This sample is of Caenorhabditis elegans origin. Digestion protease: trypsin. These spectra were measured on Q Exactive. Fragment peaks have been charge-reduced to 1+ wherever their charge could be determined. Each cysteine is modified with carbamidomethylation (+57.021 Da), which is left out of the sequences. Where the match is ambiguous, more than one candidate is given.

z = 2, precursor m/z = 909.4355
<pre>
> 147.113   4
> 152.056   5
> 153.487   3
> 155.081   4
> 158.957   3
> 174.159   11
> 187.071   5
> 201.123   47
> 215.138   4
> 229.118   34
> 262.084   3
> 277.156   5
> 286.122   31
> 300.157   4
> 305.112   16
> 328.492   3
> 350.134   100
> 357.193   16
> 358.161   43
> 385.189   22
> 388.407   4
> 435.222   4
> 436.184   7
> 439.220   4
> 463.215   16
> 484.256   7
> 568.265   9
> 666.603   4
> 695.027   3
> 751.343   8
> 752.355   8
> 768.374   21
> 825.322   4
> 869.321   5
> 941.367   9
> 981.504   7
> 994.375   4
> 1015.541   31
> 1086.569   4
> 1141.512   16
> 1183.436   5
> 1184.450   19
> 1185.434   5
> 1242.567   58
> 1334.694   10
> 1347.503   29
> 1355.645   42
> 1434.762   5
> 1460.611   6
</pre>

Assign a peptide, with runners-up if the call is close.
DAYILTCNVSLEYEK (99%)

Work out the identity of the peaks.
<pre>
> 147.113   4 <y1>
> 152.056   5 <?>
> 153.487   3 <?>
> 155.081   4 <?>
> 158.957   3 <?>
> 174.159   11 <?>
> 187.071   5 <b2>
> 201.123   47 <internal-SL>
> 215.138   4 <internal-LT>
> 229.118   34 <?>
> 262.084   3 <internal-TC>
> 277.156   5 <internal-YI>
> 286.122   31 <?>
> 300.157   4 <?>
> 305.112   16 <?>
> 328.492   3 <?>
> 350.134   100 <b3>
> 357.193   16 <?>
> 358.161   43 <?>
> 385.189   22 <?>
> 388.407   4 <?>
> 435.222   4 <a4>
> 436.184   7 <?>
> 439.220   4 <y3>
> 463.215   16 <b4>
> 484.256   7 <?>
> 568.265   9 <y4>
> 666.603   4 <?>
> 695.027   3 <?>
> 751.343   8 <y6-17>
> 752.355   8 <?>
> 768.374   21 <y6>
> 825.322   4 <?>
> 869.321   5 <?>
> 941.367   9 <?>
> 981.504   7 <y8>
> 994.375   4 <?>
> 1015.541   31 <?>
> 1086.569   4 <?>
> 1141.512   16 <y9>
> 1183.436   5 <?>
> 1184.450   19 <?>
> 1185.434   5 <?>
> 1242.567   58 <y10>
> 1334.694   10 <?>
> 1347.503   29 <?>
> 1355.645   42 <y11>
> 1434.762   5 <?>
> 1460.611   6 <?>
</pre>

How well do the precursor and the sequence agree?
The calculated m/z comes out at 909.4349, for an error of +0.6 ppm.

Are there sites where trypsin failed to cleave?
None were missed.

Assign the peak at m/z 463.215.
m/z 463.215, ion b4, the first 4 residues (DAYI), charge 1+.

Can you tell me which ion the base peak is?
At m/z 350.134 the ion is b3, which denotes the first 3 residues (DAY), charge 1+.